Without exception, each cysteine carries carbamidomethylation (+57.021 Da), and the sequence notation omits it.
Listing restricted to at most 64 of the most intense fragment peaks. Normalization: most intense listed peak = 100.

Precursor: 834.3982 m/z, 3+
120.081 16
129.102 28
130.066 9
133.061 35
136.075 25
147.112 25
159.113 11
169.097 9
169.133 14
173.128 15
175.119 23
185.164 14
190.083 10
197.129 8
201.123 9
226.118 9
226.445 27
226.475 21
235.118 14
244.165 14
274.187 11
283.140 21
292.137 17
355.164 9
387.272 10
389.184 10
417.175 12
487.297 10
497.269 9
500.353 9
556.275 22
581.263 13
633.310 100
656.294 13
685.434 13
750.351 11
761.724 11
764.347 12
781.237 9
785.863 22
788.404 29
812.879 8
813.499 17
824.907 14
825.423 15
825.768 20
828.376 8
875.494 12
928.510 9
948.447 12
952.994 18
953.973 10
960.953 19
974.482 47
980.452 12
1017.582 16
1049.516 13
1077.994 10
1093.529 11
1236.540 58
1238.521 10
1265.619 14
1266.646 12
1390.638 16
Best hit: TASSPHPGGTEVDPGHWWDALQR
Estimated confidence: 0.90
Lower-ranked matches: -
Modified residues: none
Elemental formula: C110H157N33O35
Monoisotopic mass: 2500.1520 Da
Precursor error: +8.3 ppm
Share of listed intensity explained: 36%
Bonds covered: 8 of 22
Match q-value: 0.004
Measured neutral mass: 2500.173 Da
Peak identities:
175.119: y(1)
487.297: y(4)
556.275: y(8)^2+
581.263: b(6)
633.310: y(10)^2+
764.347: b(16)^2+
788.404: y(6)
828.376: p-H2O^3+
960.953: y(17)^2+
974.482: y(7)
1077.994: y(19)^2+
1093.529: y(8)-H2O
1236.540: b(13)
1265.619: y(10)
1390.638: b(15)

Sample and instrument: FLAG immunoprecipitation from cell lysates; reduction with TCEP, alkylation with iodoacetamide, trypsin digestion 16 h at 37 °C, C18 cleanup; LC-MS/MS on Orbitrap, Proteome Discoverer results. Recorded for this sample: organism: Mycobacterium smegmatis; material: cell lysate immunoprecipitate; treatment: anti-FLAG pull-down; time: 12 h growth. Protein digestion was performed with trypsin. The measurements used orbitrap as the mass spectrometer and HCD for fragmentation.